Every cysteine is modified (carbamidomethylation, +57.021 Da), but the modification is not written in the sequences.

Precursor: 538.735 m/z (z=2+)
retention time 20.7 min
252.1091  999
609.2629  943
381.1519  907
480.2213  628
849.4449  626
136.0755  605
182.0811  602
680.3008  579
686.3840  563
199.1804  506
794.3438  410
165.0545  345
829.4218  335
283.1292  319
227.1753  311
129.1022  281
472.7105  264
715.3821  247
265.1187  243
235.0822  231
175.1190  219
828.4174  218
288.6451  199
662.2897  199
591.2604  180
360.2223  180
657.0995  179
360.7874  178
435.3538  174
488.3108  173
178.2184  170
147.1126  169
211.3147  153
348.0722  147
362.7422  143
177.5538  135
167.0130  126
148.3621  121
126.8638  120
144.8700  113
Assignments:
immonium Y: 136.0755
y1: 182.0811
b2-NH3: 235.0822
b2: 252.1091
y2-H2O: 265.1187
y2: 283.1292
b3: 381.1519
y8-H2O²⁺: 472.7105
b4: 480.2213
b5: 609.2629
b6-H2O: 662.2897
b6: 680.3008
b7: 794.3438
Peptide: NHEVEANTY
Certainty: 99%
Modifications: none; Explained intensity: 52%; Source protein: cellulase (Fjoh_1022, A5FL64); Residues: 166-174; Species: Flavobacterium johnsoniae; Measured neutral mass: 1075.455 Da

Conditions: Sample origin: Flavobacterium johnsoniae UW101. The study characterises the O-glycoproteome of the gliding Bacteroidota bacterium Flavobacterium johnsoniae, identifying glycosylation sites and the major glycan structure. Cells were fractionated into membrane (cell envelope), soluble and culture fluid fractions. Each fraction was separated by SDS-PAGE into 12 bands and analysed. Sample details: strain: UW101; extract: SDS-PAGE gel bands, trypsin digest. The digestion used trypsin. Data acquired on Orbitrap Fusion Lumos.